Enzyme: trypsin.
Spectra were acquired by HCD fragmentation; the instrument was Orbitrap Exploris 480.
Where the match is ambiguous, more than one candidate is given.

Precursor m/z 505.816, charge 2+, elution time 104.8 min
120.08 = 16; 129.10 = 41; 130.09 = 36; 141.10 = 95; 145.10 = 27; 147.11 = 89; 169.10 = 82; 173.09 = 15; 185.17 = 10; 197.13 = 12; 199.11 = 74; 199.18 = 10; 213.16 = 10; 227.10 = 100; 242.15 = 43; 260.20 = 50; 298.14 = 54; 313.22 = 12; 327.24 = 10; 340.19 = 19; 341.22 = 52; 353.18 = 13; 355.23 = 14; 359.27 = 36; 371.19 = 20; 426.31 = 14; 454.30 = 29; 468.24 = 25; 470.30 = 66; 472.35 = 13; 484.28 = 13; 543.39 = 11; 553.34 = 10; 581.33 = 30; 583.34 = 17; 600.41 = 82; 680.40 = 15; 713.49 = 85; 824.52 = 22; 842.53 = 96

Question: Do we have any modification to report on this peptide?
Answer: Nope.

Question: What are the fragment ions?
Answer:
147.11: y1
260.20: y2
359.27: y3
472.35: y4
543.39: y5
600.41: y6
713.49: y7
842.53: y8
470.30: y9++
169.10: b2
298.14: b3
468.24: b5
129.10: y1-H2O
130.09: y1-NH3
824.52: y8-H2O
141.10: a2
185.17: int(IV-CO)
199.11: int(PE-CO)
213.16: int(IV)
227.10: int(PE)
242.15: int(LGA)
340.19: int(PEL)
341.22: int(GAIV)
355.23: int(LGAI)
371.19: int(ELGA)
581.33: int(PELGAI)

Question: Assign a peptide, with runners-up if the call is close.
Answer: {"APELGAIVIK": "99%"}

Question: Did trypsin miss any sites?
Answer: The peptide contains none.